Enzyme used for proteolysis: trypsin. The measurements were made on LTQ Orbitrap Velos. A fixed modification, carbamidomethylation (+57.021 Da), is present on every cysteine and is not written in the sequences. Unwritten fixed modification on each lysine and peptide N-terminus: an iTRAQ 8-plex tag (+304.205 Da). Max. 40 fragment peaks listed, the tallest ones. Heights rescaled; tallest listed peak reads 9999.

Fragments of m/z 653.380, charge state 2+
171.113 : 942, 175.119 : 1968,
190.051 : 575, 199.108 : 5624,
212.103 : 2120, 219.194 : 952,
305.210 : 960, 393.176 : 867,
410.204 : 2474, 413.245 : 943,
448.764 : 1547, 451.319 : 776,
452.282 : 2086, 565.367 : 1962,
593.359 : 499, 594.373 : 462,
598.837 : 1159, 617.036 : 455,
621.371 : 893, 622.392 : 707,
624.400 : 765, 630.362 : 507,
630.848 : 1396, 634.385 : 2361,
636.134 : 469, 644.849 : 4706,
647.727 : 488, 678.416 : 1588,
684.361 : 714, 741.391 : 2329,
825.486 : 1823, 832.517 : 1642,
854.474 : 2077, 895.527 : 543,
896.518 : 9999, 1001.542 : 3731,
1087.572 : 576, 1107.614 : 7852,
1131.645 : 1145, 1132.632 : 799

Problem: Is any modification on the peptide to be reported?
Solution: No.

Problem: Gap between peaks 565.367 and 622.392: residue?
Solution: The distance between the peaks is 57.025, which fits the residue mass of glycine (G), 57.021.

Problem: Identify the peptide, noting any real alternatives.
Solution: FLGPLPSDR (prob. 98%)

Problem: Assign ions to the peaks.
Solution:
* 175.119 = y1
* 452.282 = b1
* 565.367 = b2
* 622.392 = b3
* 684.361 = y6
* 741.391 = y7
* 832.517 = b5
* 854.474 = y8
* 1131.645 = b8

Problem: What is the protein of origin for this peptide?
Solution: UBA domain-containing protein (PTTT1_LOCUS29235, A0A8J9SYM9), residues 85 to 93.

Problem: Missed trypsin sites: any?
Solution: No missed cleavages.

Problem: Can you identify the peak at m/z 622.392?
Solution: m/z 622.392 is assigned as b3, that is, the first 3 residues (FLG), charge 1+.